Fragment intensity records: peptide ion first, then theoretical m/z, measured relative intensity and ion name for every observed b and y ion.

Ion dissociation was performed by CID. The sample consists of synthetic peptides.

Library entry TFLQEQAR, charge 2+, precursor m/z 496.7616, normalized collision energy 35
744.400=1000 = y6
631.316=460 = y5
249.123=410 = b2
372.704=290 = y6^2+
503.257=190 = y4
362.207=160 = b3
374.215=120 = y3
246.156=70 = y2
446.238=50 = y7^2+
619.309=50 = b5
175.119=40 = y1
490.266=40 = b4
747.367=40 = b6
818.404=40 = b7

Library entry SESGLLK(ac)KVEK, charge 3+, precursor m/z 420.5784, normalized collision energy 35
492.790=1000 = b9^2+
503.319=380 = y4
557.311=350 = b10^2+
375.224=310 = y3
147.113=190 = y1
393.758=140 = y6^2+
757.409=130 = b7
252.163=80 = y4^2+
474.219=80 = b5
276.155=70 = y2
478.811=70 = y8^2+
786.508=60 = y6
217.082=50 = b2
885.504=40 = b8
443.256=30 = b8^2+
984.572=30 = b9
304.114=20 = b3
587.304=20 = b6

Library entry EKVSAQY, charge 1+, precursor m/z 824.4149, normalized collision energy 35
643.341=1000 = b6
515.282=500 = b5
357.213=360 = b3
567.277=330 = y5
468.209=260 = y4
695.372=180 = y6
444.245=170 = b4
258.145=140 = b2
310.140=140 = y2
381.177=110 = y3

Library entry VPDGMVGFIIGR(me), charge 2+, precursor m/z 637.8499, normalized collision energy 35
588.316=1000 = y11^2+
676.414=720 = y6
775.482=380 = y7
599.286=210 = b6
500.217=200 = b5
619.393=200 = y5
472.324=190 = y4
1078.571=190 = y10
963.544=130 = y9
359.240=70 = y3
906.523=60 = y8
246.156=50 = y2
482.276=50 = y9^2+
803.376=50 = b8
312.155=40 = b3
916.460=40 = b9
1029.544=40 = b10
1175.624=30 = y11
369.177=20 = b4
539.789=20 = y10^2+
656.307=20 = b7
189.135=10 = y1
1086.565=10 = b11

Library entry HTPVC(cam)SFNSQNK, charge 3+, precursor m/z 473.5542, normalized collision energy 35
590.289=1000 = y5
595.266=714 = b5
298.136=428 = b5^2+
369.182=428 = y6^2+
435.235=428 = b4
295.648=286 = y5^2+
341.652=286 = b6^2+
412.698=286 = y7^2+
415.187=286 = b7^2+
492.714=286 = y8^2+
515.724=286 = b9^2+
636.775=286 = b11^2+
682.298=286 = b6
737.358=286 = y6
824.390=286 = y7

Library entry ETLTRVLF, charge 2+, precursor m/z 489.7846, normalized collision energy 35
166.086=1000 = y1
813.483=673 = b7
407.245=655 = b7^2+
279.170=473 = y2
700.399=218 = b6
748.472=200 = y6
534.340=164 = y4
635.388=164 = y5
445.229=109 = b4
378.239=91 = y3
601.330=73 = b5
231.098=55 = b2
350.703=55 = b6^2+
374.739=55 = y6^2+
425.263=55 = y7^2+
318.197=18 = y5^2+
344.182=18 = b3

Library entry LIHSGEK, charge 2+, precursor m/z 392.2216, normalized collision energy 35
557.268=1000 = y5
279.138=410 = y5^2+
364.234=230 = b3
227.175=190 = b2
420.209=160 = y4
335.680=130 = y6^2+
637.330=100 = b6
147.113=70 = y1
333.177=60 = y3
670.352=50 = y6
319.169=40 = b6^2+
451.266=40 = b4
226.137=20 = b4^2+
276.155=20 = y2
508.288=20 = b5

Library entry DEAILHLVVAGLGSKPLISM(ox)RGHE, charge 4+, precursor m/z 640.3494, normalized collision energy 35
749.396=1000 = y14^2+
772.107=1000 = y22^3+
664.343=780 = y12^2+
710.733=610 = y20^3+
784.914=520 = y15^2+
673.039=400 = y19^3+
834.448=380 = y16^2+
523.612=330 = y15^3+
748.428=280 = y21^3+
720.885=220 = y13^2+
891.493=220 = b8
316.114=210 = b3
556.635=200 = y16^3+
804.446=190 = b23^3+
245.077=180 = b2
499.933=180 = y14^3+
528.269=150 = y9^2+
883.983=150 = y17^2+
940.525=140 = y18^2+
990.562=130 = b9
1118.620=130 = b11
792.425=120 = b7
1055.530=110 = y9
480.926=90 = y13^3+
592.316=90 = y10^2+
627.352=90 = y18^3+
732.309=90 = y6
752.430=90 = b15^2+
429.198=80 = b4
559.814=70 = b11^2+
589.658=60 = y17^3+
679.341=60 = b6
1061.599=60 = b10
446.250=50 = b8^2+
531.303=50 = b10^2+
616.356=50 = b12^2+
857.499=40 = b17^2+
443.231=30 = y12^3+
495.785=30 = b9^2+
542.282=30 = b5
758.759=30 = b22^3+
845.393=30 = y7
285.119=20 = y2
342.141=20 = y3
366.658=20 = y6^2+
396.716=20 = b7^2+
423.200=20 = y7^2+
424.224=20 = y11^3+
498.242=20 = y4
609.696=20 = b18^3+
688.383=20 = b14^2+
739.752=20 = b21^3+
645.277=10 = y5
800.956=10 = b16^2+
1009.054=10 = y19^2+

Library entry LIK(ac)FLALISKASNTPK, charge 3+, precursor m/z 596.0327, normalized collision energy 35
780.461=1000 = y14^2+
695.409=610 = y13^2+
397.281=130 = b3
621.874=120 = y12^2+
199.144=100 = b3^2+
617.325=90 = y6
837.003=90 = y15^2+
771.966=70 = b14^2+
227.175=60 = b2
565.332=50 = y11^2+
832.452=40 = y8
841.555=40 = b7
244.166=30 = y2
416.730=30 = y8^2+
473.272=30 = y9^2+
585.386=30 = b10^2+
728.471=30 = b6
529.814=20 = y10^2+
544.349=20 = b4
546.288=20 = y5
945.536=20 = y9
459.256=10 = y4
657.433=10 = b5
721.443=10 = b13^2+
745.420=10 = y7
954.639=10 = b8

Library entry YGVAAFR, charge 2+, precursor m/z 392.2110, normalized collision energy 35
464.262=1000 = y4
221.092=410 = b2
320.160=380 = b3
563.330=360 = y5
620.352=200 = y6
322.187=110 = y2
282.169=100 = y5^2+
175.119=70 = y1
462.235=40 = b5
609.303=10 = b6

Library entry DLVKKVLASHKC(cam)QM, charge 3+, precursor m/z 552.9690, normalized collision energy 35
714.894=1000 = y12^2+
665.360=612 = y11^2+
601.313=602 = y10^2+
754.424=592 = b13^2+
229.118=296 = b2
537.265=235 = y9^2+
790.333=235 = y6
566.242=204 = y4
395.670=184 = y6^2+
703.301=184 = y5
610.380=174 = b11^2+
690.395=163 = b12^2+
352.154=153 = y5^2+
438.148=143 = y3
861.371=143 = y7
431.189=133 = y7^2+
487.731=102 = y8^2+
546.332=102 = b10^2+
328.187=92 = b3
683.445=82 = b6
867.566=82 = b8
584.377=71 = b5
796.529=71 = b7
228.644=41 = b4^2+
954.598=41 = b9
974.455=41 = y8
278.117=31 = y2
283.625=31 = y4^2+
398.768=31 = b7^2+
456.282=31 = b4
1073.523=31 = y9
342.226=10 = b6^2+
434.287=10 = b8^2+
1091.657=10 = b10

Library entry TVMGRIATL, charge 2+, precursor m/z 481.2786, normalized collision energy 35
761.434=1000 = y7
201.123=310 = b2
381.221=250 = y7^2+
729.408=250 = b7
630.393=170 = y6
233.150=160 = y2
415.731=150 = b8^2+
830.455=80 = b8
287.190=40 = y5^2+
332.164=40 = b3
658.370=40 = b6
545.286=30 = b5
304.187=20 = y3
365.207=20 = b7^2+
417.271=20 = y4
430.755=10 = y8^2+

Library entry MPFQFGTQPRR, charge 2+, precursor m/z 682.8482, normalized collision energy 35
651.296=1000 = b5
568.802=917 = y9^2+
617.328=854 = y10^2+
1190.578=688 = b10
376.169=396 = b3
495.267=396 = y8^2+
989.528=312 = y8
504.228=250 = b4
861.469=229 = y7
428.273=208 = y3
714.401=208 = y6
657.379=188 = y5
937.424=167 = b8
595.792=146 = b10^2+
556.331=104 = y4
1136.596=83 = y9
431.238=62 = y7^2+
708.317=62 = b6
229.101=42 = b2
329.193=42 = y5^2+
357.704=42 = y6^2+
809.365=42 = b7
331.220=21 = y2
1233.649=21 = y10